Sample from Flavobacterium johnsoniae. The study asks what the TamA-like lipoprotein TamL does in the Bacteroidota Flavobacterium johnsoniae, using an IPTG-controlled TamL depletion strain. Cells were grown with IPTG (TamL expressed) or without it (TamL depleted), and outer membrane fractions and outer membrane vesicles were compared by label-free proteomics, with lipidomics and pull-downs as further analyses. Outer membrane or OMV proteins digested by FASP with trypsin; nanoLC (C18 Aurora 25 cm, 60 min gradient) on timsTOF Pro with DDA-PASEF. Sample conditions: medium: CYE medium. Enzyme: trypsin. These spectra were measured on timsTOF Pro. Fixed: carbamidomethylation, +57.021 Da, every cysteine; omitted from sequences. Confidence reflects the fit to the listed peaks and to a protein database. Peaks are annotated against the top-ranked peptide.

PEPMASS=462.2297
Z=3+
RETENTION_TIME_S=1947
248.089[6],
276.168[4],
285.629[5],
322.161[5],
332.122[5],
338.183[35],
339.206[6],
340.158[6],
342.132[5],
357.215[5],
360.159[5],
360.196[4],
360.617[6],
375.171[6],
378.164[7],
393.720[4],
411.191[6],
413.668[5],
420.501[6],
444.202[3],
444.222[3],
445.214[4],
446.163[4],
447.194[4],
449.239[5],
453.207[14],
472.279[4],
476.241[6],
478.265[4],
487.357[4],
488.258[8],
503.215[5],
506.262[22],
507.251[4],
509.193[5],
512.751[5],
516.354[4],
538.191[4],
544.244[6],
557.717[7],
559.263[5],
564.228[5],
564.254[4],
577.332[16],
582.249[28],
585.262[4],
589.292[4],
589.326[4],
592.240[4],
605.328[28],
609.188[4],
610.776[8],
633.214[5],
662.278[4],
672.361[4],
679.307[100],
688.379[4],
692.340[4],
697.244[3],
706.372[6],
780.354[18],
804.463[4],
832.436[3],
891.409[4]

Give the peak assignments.
338.183: y_2
340.158: y_5²⁺
342.132: int PED
378.164: int ETF
449.239: int TFVT
453.207: y_3
478.265: a_4
488.258: b_4-H2O
506.262: b_4
577.332: a_5
582.249: y_4
605.328: b_5
662.278: y_5-NH3
679.307: y_5
688.379: b_6-H2O
706.372: b_6
780.354: y_6

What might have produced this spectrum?
KETFVTPEDYR, 99%

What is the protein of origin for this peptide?
L-glutamate gamma-semialdehyde dehydrogenase (BKM63_09760, A0A1J7CK39), residues 526 to 536 (shared; other genes: 1).

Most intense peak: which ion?
m/z 679.307 is identified as y_5, representing the last 5 residues (PEDYR), charge 1+.

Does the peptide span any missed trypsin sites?
Yes, 1; the enzyme did not cut after K1.